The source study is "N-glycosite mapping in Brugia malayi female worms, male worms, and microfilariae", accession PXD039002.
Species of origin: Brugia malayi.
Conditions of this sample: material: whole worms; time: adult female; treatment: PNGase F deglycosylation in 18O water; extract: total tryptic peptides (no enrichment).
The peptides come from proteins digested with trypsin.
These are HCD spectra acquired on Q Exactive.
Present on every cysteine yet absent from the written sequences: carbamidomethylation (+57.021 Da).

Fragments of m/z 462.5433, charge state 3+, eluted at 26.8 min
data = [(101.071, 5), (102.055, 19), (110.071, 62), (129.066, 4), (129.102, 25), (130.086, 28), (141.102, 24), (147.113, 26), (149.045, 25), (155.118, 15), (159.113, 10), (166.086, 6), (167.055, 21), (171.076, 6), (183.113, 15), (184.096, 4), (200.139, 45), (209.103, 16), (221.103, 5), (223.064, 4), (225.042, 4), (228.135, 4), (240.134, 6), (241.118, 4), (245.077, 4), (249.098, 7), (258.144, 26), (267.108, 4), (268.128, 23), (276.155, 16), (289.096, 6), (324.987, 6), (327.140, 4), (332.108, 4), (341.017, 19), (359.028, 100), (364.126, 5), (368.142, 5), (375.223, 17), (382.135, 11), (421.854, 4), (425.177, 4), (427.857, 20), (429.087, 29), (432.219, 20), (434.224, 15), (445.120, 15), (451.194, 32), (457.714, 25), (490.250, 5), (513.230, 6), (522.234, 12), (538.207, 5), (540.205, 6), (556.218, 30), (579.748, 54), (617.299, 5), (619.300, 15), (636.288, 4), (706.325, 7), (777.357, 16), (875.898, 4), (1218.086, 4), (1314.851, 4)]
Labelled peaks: 147.113: y1, 276.155: y2, 375.223: y3, 490.250: y4, 706.325: y6, 777.357: y7, 457.714: y8++, 522.234: y9++, 579.748: y10++, 636.288: y11++, 228.135: b2, 129.102: y1-H2O, 130.086: y1-NH3, 258.144: y2-H2O, 513.230: y9-H2O++, 200.139: a2, 332.108: internal SED, 364.126: internal DEH-H2O, 382.135: internal DEH, 425.177: internal EHAS, 102.055: immonium E, 110.071: immonium H
ID: NIDEHASEDVEK [near certain, 99%]
Formula: C56H88N16O25 | Matched intensity: 43% | Bonds covered: 10 of 11 | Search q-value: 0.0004 | Protein match: BMA-RAB-10, isoform a (bma-rab-10, A0A0K0JL61) | Observed mass: 1384.608 Da | Order not fixed by the main ion series: S7-E8